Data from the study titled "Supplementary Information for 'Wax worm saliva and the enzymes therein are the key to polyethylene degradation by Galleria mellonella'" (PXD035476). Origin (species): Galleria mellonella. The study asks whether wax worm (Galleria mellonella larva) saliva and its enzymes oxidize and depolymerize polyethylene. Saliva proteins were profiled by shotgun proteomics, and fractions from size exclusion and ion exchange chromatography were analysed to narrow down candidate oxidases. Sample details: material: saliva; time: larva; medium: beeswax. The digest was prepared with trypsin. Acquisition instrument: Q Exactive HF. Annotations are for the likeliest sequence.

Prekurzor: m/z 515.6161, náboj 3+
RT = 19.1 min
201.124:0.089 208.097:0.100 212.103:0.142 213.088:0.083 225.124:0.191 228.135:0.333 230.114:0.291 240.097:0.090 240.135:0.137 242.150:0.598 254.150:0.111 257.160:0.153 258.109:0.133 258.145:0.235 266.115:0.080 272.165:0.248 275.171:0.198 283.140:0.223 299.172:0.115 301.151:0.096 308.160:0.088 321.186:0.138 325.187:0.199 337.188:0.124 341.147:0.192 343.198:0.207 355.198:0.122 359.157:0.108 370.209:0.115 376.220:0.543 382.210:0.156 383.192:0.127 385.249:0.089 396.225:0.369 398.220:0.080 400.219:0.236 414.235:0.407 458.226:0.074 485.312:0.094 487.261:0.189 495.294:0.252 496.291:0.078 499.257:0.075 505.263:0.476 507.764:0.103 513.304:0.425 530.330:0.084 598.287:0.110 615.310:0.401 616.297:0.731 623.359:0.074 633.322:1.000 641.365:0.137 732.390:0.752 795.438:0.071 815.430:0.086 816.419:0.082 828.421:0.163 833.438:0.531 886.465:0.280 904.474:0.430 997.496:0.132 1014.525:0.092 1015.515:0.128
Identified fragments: y2 +QK (275.171), y3 +T (376.220), y4 +E (505.263), y5 +Q (633.322), y6 +V (732.390), y7 +T (833.438), y8 +A (904.474), b2 +LQ (242.150), b3 +T (343.198), b4 +A (414.235), b5 +V (513.304), b6 +Q (641.365), y2-H2O (257.160), y2-NH3 (258.145), y5-H2O (615.310), y5-NH3 (616.297), y5-H2O^2 (308.160), y7-H2O (815.430), y7-NH3 (816.419), y8-H2O (886.465), y9-H2O (1014.525), y9-NH3 (1015.515), y9-H2O^2 (507.764), b2-NH3 (225.124), b3-H2O (325.187), b4-H2O (396.225), b5-H2O (495.294), b8-H2O (795.438), a5 (485.312), internal TV (201.124), internal QT-H2O (212.103), internal VQ (228.135), internal QT (230.114), internal QE-H2O (240.097), internal QE (258.109), internal QTA-H2O (283.140), internal AVQ (299.172), internal QTA (301.151), internal QET-H2O (341.147), internal QET (359.157), internal AVQA (370.209), internal QTAV (400.219), internal TVQE (458.226)
What it could be:
- LQTAVQATVQETQK | 99%
Modifications: none; Theoretical neutral mass: 1543.8206 Da; Precursor error: +3.8 ppm; Bond coverage: 11 of 13; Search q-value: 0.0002; Neutral mass: 1543.826 Da